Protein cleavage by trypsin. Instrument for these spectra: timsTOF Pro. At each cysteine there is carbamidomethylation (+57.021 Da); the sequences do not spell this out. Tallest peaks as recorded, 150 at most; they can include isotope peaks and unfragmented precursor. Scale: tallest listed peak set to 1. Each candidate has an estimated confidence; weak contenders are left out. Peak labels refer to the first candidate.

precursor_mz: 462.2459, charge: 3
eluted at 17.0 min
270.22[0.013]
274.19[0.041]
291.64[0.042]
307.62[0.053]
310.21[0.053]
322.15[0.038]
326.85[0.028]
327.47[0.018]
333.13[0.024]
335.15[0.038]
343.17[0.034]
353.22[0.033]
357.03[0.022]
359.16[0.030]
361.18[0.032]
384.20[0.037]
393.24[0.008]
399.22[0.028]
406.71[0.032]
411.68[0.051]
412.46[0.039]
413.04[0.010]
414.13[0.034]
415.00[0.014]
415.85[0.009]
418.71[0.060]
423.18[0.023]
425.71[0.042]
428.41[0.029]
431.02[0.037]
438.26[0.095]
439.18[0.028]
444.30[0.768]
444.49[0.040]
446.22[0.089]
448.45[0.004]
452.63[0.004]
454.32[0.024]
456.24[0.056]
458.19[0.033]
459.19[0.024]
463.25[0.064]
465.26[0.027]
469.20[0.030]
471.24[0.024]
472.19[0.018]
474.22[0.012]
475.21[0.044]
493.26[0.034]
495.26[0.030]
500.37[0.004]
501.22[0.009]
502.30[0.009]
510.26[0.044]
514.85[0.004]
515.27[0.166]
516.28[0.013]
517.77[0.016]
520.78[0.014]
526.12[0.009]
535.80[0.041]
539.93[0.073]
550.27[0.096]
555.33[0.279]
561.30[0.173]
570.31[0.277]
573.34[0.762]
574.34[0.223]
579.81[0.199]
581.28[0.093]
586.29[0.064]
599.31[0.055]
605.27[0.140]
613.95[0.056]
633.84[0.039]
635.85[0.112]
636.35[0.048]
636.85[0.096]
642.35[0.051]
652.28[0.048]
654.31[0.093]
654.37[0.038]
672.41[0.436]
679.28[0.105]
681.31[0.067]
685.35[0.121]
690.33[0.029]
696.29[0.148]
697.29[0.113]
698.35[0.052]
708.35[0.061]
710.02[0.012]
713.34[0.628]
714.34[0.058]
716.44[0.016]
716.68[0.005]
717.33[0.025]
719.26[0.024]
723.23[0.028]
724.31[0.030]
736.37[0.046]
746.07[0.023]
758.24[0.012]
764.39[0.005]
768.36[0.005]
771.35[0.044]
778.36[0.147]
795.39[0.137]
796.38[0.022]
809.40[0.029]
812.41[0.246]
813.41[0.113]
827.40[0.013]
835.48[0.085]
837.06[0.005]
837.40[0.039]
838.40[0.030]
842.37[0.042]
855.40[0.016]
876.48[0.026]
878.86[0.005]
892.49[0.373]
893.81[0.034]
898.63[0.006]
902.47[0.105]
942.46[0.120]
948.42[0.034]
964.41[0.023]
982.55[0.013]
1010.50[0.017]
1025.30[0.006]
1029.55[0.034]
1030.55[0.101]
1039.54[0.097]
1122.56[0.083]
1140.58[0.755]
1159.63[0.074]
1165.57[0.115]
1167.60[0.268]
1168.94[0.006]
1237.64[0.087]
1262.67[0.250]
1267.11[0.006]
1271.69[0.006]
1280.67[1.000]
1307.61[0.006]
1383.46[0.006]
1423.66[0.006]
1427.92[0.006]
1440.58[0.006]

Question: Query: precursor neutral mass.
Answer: The neutral mass is 1383.716 Da, from (m/z − 1.00728) × 3.

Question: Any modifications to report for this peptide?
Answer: No, none.

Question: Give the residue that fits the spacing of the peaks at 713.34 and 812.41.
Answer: The observed gap, 99.07, agrees with the residue mass of valine (V), 99.07.

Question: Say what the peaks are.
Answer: 274.19 -> y2+, 444.30 -> y4+, 573.34 -> y5+, 672.41 -> y6+, 835.48 -> y7+, 892.49 -> y8+, 1029.55 -> y9+, 515.27 -> y9++, 635.85 -> y11++, 493.26 -> b4+, 550.27 -> b5+, 713.34 -> b6+, 812.41 -> b7+, 406.71 -> b7++, 471.24 -> b8++, 555.33 -> y5-H2O+, 1140.58 -> y10-NH3+, 570.31 -> y10-H2O++, 795.39 -> b7-NH3+, 465.26 -> a4+, 685.35 -> a6+, 456.24 -> precursor-H2O+++, 399.22 -> internal-VEGL, 574.34 -> y5+ isotope, 636.35 -> y11++ isotope, 714.34 -> b6+ isotope, 796.38 -> b7-NH3+ isotope, 813.41 -> b7+ isotope

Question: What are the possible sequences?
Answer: NIQHGYVEGLVR, highly likely, 90%